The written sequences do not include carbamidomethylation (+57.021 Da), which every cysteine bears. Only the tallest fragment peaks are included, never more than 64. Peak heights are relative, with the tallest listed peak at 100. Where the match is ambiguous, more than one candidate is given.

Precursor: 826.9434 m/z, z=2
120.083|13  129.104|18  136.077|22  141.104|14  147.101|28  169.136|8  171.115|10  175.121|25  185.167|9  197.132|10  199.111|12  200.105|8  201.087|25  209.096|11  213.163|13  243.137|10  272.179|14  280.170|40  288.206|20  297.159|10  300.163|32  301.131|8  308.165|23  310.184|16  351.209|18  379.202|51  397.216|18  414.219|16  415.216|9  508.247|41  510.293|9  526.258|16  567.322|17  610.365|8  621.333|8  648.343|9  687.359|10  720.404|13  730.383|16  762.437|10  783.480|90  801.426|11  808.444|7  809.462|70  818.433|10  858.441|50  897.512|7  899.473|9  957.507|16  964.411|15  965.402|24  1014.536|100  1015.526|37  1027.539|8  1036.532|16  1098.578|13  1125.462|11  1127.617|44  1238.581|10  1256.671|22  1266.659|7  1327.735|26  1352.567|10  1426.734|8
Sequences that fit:
1. EPVAEIGVGAYGTVYK	firm, 99%
PTMs: none | Error: +16.0 ppm | Matched intensity: 42% | Bond coverage: 11 of 15 | Protein: Cyclin-dependent kinase 4 (CDK4, P11802) | Position in protein: 7-22 | Organism: Homo sapiens | Measured neutral mass: 1651.872 Da | Termini: one end was not made by the enzyme | Residues whose order the peaks leave open: E1-P2, V3-A4, T13-V14, Y15-K16
Peak annotations:
1014.54 → y10
379.20 → b4-H2O
858.44 → y8
1127.62 → y11
508.25 → b5-H2O
308.17 → b3-H2O
136.08 → immonium Y
1256.67 → y12
129.10 → y1-H2O
397.22 → b4
567.32 → y5
957.51 → y9
310.18 → y2
526.26 → b5
730.38 → y6
199.11 → a2
801.43 → y7
209.10 → b2-H2O
818.43 → p-NH3++
510.29 → y4
1426.73 → y14
621.33 → b6-H2O

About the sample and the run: Organism(s): Homo sapiens. Recorded for this sample: strain: HK-2; material: cells; treatment: sodium oxalate. The digestion used trypsin. Run on Q Exactive, fragmented with HCD.